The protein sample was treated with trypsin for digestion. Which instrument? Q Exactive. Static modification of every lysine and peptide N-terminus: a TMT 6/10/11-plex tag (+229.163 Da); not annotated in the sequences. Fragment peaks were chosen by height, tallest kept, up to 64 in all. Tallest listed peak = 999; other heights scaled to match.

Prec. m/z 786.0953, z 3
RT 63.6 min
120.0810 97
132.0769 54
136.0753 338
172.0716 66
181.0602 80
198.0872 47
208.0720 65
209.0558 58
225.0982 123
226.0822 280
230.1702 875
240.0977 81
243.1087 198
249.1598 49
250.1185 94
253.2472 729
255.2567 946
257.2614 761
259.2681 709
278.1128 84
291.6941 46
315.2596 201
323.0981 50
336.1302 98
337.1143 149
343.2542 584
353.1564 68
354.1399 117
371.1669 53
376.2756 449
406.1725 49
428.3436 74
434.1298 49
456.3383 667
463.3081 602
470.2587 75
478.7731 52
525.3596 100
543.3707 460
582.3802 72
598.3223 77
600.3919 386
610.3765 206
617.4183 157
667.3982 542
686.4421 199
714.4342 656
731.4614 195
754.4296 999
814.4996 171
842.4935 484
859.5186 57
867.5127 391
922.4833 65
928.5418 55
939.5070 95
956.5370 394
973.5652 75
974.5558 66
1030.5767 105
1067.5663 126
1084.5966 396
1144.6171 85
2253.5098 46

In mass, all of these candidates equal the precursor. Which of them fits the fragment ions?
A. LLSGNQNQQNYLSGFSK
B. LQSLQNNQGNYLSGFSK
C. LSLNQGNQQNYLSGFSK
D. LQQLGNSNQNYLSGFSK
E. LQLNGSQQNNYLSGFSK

Best fit: A
For the b and y ions, the match counts are 16 for A, 9 for B, 13 for C, 10 for D and 10 for E.

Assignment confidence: very high, 99%
Assignments: 376.2756: y1+, 463.3081: y2+, 610.3765: y3+, 667.3982: y4+, 754.4296: y5+, 867.5127: y6+, 1030.5767: y7+, 1144.6171: y8+, 343.2542: b1+, 456.3383: b2+, 543.3707: b3+, 600.3919: b4+, 714.4342: b5+, 842.4935: b6+, 956.5370: b7+, 1084.5966: b8+, 525.3596: b3-H2O+, 582.3802: b4-H2O+, 939.5070: b7-NH3+, 1067.5663: b8-NH3+, 315.2596: a1+, 428.3436: a2+, 686.4421: a5+, 814.4996: a6+, 928.5418: a7+, 172.0716: internal GN, 243.1087: internal NQ, 250.1185: internal NY-CO, 278.1128: internal NY, 371.1669: internal QNQ, 406.1725: internal QNY, 120.0810: imm. F, 136.0753: imm. Y, 230.1702: whole tag